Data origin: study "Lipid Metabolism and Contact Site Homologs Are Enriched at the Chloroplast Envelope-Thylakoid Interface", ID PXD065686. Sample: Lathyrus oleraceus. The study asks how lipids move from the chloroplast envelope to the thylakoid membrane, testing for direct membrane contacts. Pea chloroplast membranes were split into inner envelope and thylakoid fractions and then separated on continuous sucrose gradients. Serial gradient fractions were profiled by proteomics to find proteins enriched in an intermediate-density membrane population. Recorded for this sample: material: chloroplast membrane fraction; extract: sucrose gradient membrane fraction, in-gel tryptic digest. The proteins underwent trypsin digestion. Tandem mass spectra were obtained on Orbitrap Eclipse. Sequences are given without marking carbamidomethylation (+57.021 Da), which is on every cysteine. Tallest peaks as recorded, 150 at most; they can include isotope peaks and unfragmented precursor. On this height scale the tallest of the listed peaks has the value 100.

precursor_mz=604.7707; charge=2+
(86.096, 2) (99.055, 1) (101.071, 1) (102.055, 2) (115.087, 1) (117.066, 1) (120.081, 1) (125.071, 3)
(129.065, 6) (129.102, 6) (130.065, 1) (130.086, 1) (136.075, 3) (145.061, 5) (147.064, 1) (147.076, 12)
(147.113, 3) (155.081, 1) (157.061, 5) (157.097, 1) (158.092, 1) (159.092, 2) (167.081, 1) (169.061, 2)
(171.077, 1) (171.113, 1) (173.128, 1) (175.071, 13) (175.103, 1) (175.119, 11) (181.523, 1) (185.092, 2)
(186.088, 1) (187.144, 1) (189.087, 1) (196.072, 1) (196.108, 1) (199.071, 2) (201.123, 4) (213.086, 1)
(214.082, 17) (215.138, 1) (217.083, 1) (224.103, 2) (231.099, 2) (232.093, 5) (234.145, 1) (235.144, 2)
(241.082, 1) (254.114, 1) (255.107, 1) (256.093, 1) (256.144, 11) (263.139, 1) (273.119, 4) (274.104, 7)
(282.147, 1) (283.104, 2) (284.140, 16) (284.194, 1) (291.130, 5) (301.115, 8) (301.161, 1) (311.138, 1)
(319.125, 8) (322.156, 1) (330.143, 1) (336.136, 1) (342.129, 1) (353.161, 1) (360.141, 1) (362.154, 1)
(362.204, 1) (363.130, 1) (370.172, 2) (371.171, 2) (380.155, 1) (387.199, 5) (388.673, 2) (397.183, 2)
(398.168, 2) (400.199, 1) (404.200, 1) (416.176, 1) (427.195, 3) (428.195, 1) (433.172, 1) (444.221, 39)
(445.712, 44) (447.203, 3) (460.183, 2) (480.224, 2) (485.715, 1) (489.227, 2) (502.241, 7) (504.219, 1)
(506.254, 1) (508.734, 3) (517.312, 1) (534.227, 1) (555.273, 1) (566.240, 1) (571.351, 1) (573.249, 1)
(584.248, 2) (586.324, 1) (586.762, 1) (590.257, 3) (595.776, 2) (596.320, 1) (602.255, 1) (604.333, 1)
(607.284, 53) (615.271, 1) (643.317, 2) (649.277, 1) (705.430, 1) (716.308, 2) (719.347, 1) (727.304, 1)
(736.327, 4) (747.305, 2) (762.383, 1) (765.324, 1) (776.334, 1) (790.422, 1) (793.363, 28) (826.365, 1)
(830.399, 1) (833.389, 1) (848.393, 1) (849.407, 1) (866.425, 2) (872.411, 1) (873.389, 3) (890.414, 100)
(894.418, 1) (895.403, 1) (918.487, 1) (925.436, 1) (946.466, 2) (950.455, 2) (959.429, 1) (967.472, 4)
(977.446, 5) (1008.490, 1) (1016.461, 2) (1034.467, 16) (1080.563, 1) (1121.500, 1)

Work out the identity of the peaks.
175.119 y1 +R
387.199 y3 +PD
444.221 y4 +G
607.284 y5 +Y
793.363 y6 +W
397.183 y6 2+
890.414 y7 +P
445.712 y7 2+
977.446 y8 +S
489.227 y8 2+
1034.467 y9 +G
1121.500 y10 +S
175.071 b2 +SS
232.093 b3 +G
319.125 b4 +S
416.176 b5 +P
602.255 b6 +W
765.324 b7 +Y
158.092 y1-NH3
273.119 y2-NH3
370.172 y3-NH3
427.195 y4-NH3
590.257 y5-NH3
776.334 y6-NH3
388.673 y6-NH3 2+
872.411 y7-H2O
873.389 y7-NH3
959.429 y8-H2O
480.224 y8-H2O 2+
1016.461 y9-H2O
508.734 y9-H2O 2+
157.061 b2-H2O
214.082 b3-H2O
301.115 b4-H2O
398.168 b5-H2O
584.248 b6-H2O
747.305 b7-H2O
147.076 a2
291.130 a4
117.066 internal SG-CO
145.061 internal SG
155.081 internal GP
157.097 internal SP-CO
167.081 internal SP-H2O
185.092 internal SP
213.086 internal PD
256.144 internal PW-CO
284.140 internal PW
353.161 internal SPW-H2O
371.171 internal SPW
428.195 internal GSPW
433.172 internal YGPD
447.203 internal PWY
716.308 internal PWYGPD
136.075 Y immonium
159.092 W immonium

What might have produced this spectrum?
SSGSPWYGPDR (prob. 0.99)

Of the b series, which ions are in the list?
b2, b3, b4, b5, b6 and b7.